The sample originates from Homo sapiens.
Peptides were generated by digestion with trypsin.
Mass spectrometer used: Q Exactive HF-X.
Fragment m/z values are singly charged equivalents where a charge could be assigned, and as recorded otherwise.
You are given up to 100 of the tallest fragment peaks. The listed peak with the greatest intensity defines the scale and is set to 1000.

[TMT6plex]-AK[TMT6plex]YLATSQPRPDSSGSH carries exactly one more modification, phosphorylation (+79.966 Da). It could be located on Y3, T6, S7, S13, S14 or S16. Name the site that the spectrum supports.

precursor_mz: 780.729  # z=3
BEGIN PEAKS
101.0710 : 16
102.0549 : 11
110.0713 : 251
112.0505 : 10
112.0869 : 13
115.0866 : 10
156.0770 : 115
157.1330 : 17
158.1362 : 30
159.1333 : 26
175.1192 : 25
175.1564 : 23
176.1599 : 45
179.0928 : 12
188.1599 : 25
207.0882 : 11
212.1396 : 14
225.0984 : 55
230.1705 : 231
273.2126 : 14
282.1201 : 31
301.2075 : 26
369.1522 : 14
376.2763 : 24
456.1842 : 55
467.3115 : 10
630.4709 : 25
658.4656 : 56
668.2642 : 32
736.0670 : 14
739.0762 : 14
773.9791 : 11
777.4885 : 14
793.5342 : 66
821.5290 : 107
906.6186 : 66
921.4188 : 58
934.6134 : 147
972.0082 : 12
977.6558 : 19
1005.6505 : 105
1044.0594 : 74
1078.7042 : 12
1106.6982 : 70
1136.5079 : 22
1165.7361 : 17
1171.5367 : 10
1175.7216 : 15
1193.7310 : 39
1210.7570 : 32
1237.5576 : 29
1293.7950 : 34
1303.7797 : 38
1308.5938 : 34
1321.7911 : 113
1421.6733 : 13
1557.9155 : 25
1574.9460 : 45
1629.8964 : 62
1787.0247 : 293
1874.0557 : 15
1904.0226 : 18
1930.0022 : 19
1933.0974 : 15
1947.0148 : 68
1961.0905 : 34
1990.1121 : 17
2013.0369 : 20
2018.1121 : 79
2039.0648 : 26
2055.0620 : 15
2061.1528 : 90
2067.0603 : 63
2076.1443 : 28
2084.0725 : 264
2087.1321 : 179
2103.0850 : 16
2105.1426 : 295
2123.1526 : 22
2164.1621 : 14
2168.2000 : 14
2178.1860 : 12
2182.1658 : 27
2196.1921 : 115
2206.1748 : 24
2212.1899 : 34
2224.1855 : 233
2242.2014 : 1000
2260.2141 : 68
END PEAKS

S16 is the site: [TMT6plex]-AK[TMT6plex]YLATSQPRPDSSGS[Phospho]H. The assignment to S16 agrees with b14 at 1961.0905 and b15 at 2018.1121, while the assignment to S14 does not. Supporting ion data: b13 at 1874.0557, b14 at 1961.0905 and b15 at 2018.1121. Fit: S16, not S13. The assignment to S16 agrees with b8 at 1321.7911, b12 at 1787.0247 and b15 at 2018.1121, while the assignment to S7 does not.

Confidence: strong
Next best: [TMT6plex]-AK[TMT6plex]YLATSQPRPDSS[Phospho]GSH, very weak
Ion assignments for the first candidate:
m/z 156.0770: y1 +H
m/z 668.2642: y12²⁺
m/z 301.2075: b1 +[TMT6plex]-A
m/z 658.4656: b2 +K[TMT6plex]
m/z 821.5290: b3 +Y
m/z 934.6134: b4 +L
m/z 1005.6505: b5 +A
m/z 1106.6982: b6 +T
m/z 1193.7310: b7 +S
m/z 1321.7911: b8 +Q
m/z 1574.9460: b10 +PR
m/z 1787.0247: b12 +PD
m/z 1874.0557: b13 +S
m/z 1961.0905: b14 +S
m/z 2018.1121: b15 +G
m/z 225.0984: y2-H3PO4
m/z 282.1201: y3-H3PO4
m/z 369.1522: y4-H3PO4
m/z 456.1842: y5-H3PO4
m/z 921.4188: y9-H3PO4
m/z 1136.5079: y11-H3PO4
m/z 1237.5576: y12-H3PO4
m/z 1308.5938: y13-H3PO4
m/z 1421.6733: y14-H3PO4
m/z 1175.7216: b7-H2O
m/z 1303.7797: b8-H2O
m/z 1557.9155: b10-NH3
m/z 2087.1321: b16-H3PO4
m/z 1044.0594: b16-H3PO4²⁺
m/z 273.2126: a1
m/z 630.4709: a2
m/z 793.5342: a3
m/z 906.6186: a4
m/z 977.6558: a5
m/z 1078.7042: a6
m/z 1165.7361: a7
m/z 1293.7950: a8
m/z 1933.0974: a14
m/z 1990.1121: a15
m/z 101.0710: immonium Q
m/z 110.0713: immonium H
m/z 112.0869: immonium R-NH3
m/z 230.1705: intact tag